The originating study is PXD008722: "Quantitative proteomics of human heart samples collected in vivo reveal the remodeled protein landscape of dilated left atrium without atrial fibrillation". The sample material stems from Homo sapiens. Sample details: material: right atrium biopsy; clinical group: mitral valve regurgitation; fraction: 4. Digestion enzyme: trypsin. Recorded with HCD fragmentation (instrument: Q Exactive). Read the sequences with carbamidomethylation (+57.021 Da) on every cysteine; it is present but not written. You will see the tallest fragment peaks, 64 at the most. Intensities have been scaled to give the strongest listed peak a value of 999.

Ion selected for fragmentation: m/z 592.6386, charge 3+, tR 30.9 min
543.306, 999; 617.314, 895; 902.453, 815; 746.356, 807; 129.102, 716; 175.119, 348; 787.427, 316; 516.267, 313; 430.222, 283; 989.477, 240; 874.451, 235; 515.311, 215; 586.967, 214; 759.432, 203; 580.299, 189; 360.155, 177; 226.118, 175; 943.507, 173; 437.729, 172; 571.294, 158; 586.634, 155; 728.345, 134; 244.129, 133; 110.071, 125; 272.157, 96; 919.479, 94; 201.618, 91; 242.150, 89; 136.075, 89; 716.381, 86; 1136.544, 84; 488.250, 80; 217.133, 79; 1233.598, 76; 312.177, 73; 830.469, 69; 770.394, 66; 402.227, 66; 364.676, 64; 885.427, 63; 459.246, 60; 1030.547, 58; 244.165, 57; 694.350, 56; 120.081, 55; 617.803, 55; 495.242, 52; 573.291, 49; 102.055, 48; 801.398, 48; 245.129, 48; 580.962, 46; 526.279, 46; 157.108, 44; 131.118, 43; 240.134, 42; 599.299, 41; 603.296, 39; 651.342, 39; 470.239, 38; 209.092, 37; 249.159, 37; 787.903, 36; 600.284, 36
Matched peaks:
mz,ion
543.306,b4
617.314,y5
902.453,b7
746.356,y6
175.119,y1
787.427,b6
516.267,y4
430.222,b3
989.477,y8
874.451,y7
515.311,a4
586.967,parent-NH3+++
759.432,a6
580.299,b9++
360.155,int PFD
437.729,y7++
571.294,b9-H2O++
586.634,parent-H2O+++
728.345,y6-H2O
244.129,int DK
110.071,H immonium
272.157,b4++
1136.544,y9
488.250,int PFDK
217.133,int PF-CO
1233.598,y10
312.177,y2
770.394,b6-NH3
402.227,a3
364.676,y6-H2O++
885.427,b7-NH3
459.246,y3
1030.547,b8
120.081,F immonium
495.242,y8++
102.055,E immonium
801.398,b13++
245.129,int PF
526.279,b4-NH3
157.108,y1-H2O
599.299,y5-H2O
600.284,y5-NH3
Leading candidate: RCILPFDKETGFHR, secure, 99%
Modifications: only the fixed ones | Calculated mass: 1774.8937 Da | Share of listed intensity explained: 80% | Bonds covered: 11 of 13 | From protein: SRA stem-loop-interacting RNA-binding protein, mitochondrial (SLIRP, Q9GZT3) | Location: 47-60 | Taxon: Homo sapiens | Measured neutral mass: 1774.894 Da | Stretches of unproven order: R1-I3